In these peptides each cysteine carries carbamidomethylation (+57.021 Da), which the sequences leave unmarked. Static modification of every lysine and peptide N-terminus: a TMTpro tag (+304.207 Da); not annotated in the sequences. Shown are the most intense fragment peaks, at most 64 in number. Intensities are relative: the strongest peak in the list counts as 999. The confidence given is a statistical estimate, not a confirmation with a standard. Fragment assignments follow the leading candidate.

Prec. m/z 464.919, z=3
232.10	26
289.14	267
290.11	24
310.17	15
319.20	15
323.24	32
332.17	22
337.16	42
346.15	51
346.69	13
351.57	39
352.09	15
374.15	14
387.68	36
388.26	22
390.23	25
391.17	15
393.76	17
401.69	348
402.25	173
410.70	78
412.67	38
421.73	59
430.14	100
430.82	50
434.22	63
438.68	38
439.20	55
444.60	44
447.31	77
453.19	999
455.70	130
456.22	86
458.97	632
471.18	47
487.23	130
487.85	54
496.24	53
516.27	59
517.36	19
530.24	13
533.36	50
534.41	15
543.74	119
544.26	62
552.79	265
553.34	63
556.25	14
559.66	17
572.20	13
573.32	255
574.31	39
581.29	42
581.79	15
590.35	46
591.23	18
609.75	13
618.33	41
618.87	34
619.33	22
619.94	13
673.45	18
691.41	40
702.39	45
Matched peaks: 232.10 (y2), 289.14 (y3), 402.25 (y4), 434.22 (b1), 458.97 (p-H2O+++), 487.23 (b7-H2O++), 516.27 (y5), 517.36 (y5 isotope), 533.36 (b2), 534.41 (b2 isotope), 543.74 (b8-H2O++), 552.79 (b8++), 573.32 (y6), 574.31 (y6 isotope), 590.35 (b3), 591.23 (b3 isotope), 691.41 (b4), 702.39 (y7)
Candidate: EVGTEGNLGGR (very strong, 99%)
Modified residues: only the fixed ones
Chemical formula: C51[13C]7H98N16[15N]2O21
Explained intensity: 43%
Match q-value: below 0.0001
Species: Streptomyces formicae
Order not shown by the fragments: G10-R11

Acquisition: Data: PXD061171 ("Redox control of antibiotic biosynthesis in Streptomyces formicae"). This sample is of Streptomyces formicae origin. Conditions of this sample: material: whole-cell biomass; medium: SFM agar; time: 5 days growth. Digestion enzyme: trypsin. The mass spectrometer used was Orbitrap Eclipse, with CID as the fragmentation method. Fragment tolerance: 0.5 m/z.